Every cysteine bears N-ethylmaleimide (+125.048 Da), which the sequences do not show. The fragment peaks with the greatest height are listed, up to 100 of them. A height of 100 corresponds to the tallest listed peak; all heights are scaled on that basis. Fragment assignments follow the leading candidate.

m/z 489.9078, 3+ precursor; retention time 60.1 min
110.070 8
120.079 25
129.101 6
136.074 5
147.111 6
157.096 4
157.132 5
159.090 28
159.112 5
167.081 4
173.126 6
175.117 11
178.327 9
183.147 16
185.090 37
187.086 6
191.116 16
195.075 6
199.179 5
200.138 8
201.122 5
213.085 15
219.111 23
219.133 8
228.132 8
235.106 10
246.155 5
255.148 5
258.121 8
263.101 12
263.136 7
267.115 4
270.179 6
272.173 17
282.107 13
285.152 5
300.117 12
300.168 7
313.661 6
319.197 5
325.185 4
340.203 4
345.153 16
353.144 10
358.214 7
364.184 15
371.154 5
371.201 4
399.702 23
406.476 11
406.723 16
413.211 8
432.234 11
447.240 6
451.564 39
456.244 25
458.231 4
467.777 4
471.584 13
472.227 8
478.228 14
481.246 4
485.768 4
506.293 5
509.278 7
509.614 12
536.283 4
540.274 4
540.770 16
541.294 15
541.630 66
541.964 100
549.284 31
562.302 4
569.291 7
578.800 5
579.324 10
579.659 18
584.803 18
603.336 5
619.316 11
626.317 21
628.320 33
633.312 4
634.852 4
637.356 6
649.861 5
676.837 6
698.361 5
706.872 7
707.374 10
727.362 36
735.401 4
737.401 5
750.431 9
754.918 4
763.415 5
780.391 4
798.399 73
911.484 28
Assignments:
ion	m/z
Imm-H	110.070
Imm-W	159.090
y1	175.117
a2	185.090
b2-H2O	195.075
b2	213.085
y2	246.155
internal AW	258.121
internal WI-CO	272.173
b3-H2O	282.107
y4 2+	285.152
b3	300.117
internal WI	300.168
y5 2+	313.661
internal SAW	345.153
b4-H2O	353.144
y6 2+	364.184
b4	371.154
y7 2+	399.702
y3	432.234
y8-H2O 2+	447.240
y12 3+	451.564
y8 2+	456.244
y9-H2O 2+	540.274
y9-NH3 2+	540.770
y9 2+	549.284
y4	569.291
y10 2+	584.803
y11-H2O 2+	619.316
y5	626.317
y11 2+	628.320
y12 2+	676.837
y6	727.362
y7-H2O	780.391
y7	798.399
y8	911.484
Match: DPSAWIATGHWAR, probability 0.99
Chemical formula: C67H94N20O18
Precursor mass error: -2.7 ppm
Cleavages seen: 12 of 12
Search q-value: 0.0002
Precursor neutral mass: 1466.702 Da

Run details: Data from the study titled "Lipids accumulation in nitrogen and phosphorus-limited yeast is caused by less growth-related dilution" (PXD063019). Organisms in this study: Yarrowia lipolytica and Rhodotorula toruloides. Conditions of this sample: strain: IFO0880; material: cells; method: label-free data-dependent acquisition, Orbitrap Fusion Lumos. Digestion of the proteins employed trypsin. Fragmentation technique: HCD.